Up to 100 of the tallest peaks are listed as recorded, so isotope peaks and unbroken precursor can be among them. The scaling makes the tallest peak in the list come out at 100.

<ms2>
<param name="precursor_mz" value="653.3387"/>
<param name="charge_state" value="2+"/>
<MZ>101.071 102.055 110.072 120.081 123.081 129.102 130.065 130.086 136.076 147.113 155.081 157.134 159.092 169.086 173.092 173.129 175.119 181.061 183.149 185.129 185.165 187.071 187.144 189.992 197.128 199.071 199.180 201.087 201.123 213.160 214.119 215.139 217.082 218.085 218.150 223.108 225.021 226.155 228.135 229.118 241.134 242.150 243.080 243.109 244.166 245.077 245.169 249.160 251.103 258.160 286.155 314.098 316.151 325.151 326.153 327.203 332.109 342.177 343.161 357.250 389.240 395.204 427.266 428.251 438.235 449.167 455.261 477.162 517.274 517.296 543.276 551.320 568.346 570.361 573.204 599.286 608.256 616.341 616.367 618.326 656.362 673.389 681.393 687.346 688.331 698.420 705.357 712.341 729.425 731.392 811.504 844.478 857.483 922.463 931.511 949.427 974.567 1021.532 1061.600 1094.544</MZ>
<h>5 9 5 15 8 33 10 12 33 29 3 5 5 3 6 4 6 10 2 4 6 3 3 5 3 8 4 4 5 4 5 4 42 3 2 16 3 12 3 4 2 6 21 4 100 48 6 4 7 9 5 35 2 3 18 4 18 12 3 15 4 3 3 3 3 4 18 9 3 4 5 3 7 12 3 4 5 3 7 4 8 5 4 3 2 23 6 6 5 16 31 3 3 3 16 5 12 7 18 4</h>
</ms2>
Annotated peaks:
  147.113 y1
  244.166 y2
  357.250 y3
  570.361 y5
  698.420 y6
  811.504 y7
  974.567 y8
  1061.600 y9
  245.077 b2
  332.109 b3
  608.256 b5
  949.427 b8
  129.102 y1-H2O
  130.086 y1-NH3
  226.155 y2-H2O
  681.393 y6-NH3
  314.098 b3-H2O
  477.162 b4-H2O
  217.082 a2
  185.165 int VI-CO
  213.160 int VI
  214.119 int NV
  223.108 int SY-CO
  242.150 int LQ
  243.109 int QN
  251.103 int SY
  327.203 int NVI
  342.177 int QNV
  455.261 int LQNV
  101.071 immonium Q
  102.055 immonium E
  136.076 immonium Y
  218.085 a2 M+1
  245.169 y2 M+1
Match: DESYLQNVIPK, probability 99%
Monoisotopic mass: 1304.6612 Da; Error: +1.2 ppm; Matched intensity: 63%; Precursor neutral mass: 1304.663 Da

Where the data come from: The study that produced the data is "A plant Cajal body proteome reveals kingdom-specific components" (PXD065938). Source species: Nicotiana benthamiana. Recorded for this sample: material: leaf; extract: streptavidin-enriched biotinylated proteins; treatment: biotin labelling; method: Q Exactive HF, top7; pooled peak list. The proteins were cleaved with trypsin. Multiply charged fragments may be listed at their singly charged m/z, since the data were charge-deconvoluted.